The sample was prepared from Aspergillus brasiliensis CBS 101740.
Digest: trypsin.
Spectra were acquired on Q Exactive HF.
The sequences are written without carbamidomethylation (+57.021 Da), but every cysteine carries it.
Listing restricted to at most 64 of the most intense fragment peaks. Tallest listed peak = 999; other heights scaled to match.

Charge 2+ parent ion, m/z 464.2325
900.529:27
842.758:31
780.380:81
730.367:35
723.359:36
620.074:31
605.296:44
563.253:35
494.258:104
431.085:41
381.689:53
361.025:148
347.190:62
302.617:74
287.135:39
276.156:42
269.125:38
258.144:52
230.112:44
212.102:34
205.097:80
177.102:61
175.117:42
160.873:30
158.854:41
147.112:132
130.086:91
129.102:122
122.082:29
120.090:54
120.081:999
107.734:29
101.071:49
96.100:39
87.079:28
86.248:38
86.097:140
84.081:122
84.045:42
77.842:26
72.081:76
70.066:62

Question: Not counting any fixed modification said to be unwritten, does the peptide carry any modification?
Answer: No.

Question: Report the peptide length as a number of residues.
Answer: Residues: 8.

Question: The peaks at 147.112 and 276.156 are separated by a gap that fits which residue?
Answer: It works out to 129.044, which fits glutamate (E) (residue mass 129.043).

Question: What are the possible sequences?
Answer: FGTQFAEK
Confidence: 0.99

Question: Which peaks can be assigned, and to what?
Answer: F immonium at 120.08, y1 at 147.11, y1-H2O at 129.10, K-NH3 immonium at 84.08, y4 at 494.26, y1-NH3 at 130.09, y7 at 780.38, b2 at 205.10, y3 at 347.19, a2 at 177.10, y7-H2O²⁺ at 381.69, y2-H2O at 258.14, Q immonium at 101.07, int(TQ) at 230.11, y5-NH3 at 605.30, y2 at 276.16, E-H2O immonium at 84.05, int(GTQ) at 287.14, int(GTQ-H2O) at 269.13, y6 at 723.36, b5-H2O at 563.25, int(TQ-H2O) at 212.10

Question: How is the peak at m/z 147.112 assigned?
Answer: What appears at m/z 147.112 is y1, namely the last residue (K), charge 1+.

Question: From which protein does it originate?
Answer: EthD domain-containing protein (ASPBRDRAFT_164061, A0A1L9U3Z6), residues 31 to 38.

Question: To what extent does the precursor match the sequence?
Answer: By calculation the m/z is 464.2322, which means an error of +0.7 ppm.

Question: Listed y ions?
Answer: y1, y2, y3, y4, y6 and y7.